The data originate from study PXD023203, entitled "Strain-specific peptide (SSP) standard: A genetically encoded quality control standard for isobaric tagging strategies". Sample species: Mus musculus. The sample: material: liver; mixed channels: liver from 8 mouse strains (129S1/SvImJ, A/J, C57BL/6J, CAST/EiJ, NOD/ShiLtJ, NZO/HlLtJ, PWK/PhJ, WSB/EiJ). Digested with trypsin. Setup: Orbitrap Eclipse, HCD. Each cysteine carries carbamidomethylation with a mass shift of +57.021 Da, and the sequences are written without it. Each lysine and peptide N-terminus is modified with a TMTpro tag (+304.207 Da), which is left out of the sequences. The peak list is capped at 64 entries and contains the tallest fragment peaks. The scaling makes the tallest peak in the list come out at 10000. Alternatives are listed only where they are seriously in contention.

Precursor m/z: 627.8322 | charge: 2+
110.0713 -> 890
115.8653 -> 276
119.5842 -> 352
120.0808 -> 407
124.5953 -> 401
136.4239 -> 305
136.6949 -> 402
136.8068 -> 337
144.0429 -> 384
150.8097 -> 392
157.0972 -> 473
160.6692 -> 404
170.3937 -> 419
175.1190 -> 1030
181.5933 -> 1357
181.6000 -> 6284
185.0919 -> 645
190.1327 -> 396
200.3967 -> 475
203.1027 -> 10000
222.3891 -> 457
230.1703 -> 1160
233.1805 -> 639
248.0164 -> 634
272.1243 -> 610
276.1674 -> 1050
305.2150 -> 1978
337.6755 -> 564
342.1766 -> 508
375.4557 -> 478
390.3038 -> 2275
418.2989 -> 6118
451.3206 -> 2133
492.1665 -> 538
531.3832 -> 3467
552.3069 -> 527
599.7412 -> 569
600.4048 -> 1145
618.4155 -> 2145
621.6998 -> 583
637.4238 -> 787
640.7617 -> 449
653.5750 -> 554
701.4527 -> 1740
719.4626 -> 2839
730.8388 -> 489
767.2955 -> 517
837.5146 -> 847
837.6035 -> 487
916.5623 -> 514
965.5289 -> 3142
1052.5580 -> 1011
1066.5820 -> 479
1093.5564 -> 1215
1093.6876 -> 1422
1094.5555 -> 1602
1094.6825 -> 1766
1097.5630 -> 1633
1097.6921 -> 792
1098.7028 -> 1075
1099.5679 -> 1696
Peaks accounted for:
185.09  y2-18
203.10  y2
272.12  y3-18
305.22  cleaved tag
390.30  a1
418.30  b1
531.38  b2
600.40  b3-18
618.42  b3
701.45  b4-18
719.46  b4
965.53  b6
1052.56  b7
Proposed peptides:
  ILSTMDSPS	99%
Mods: only the fixed ones
Elemental formula: C47[13C]7H92N10[15N]2O19S
Precursor mass error: +0.0 ppm
Cleavages seen: 6 of 8
Protein's organism: Mus musculus
Measured neutral mass: 1253.650 Da
Termini: one end was not made by the enzyme
Order not fixed by the main ion series: M5-D6, P8-S9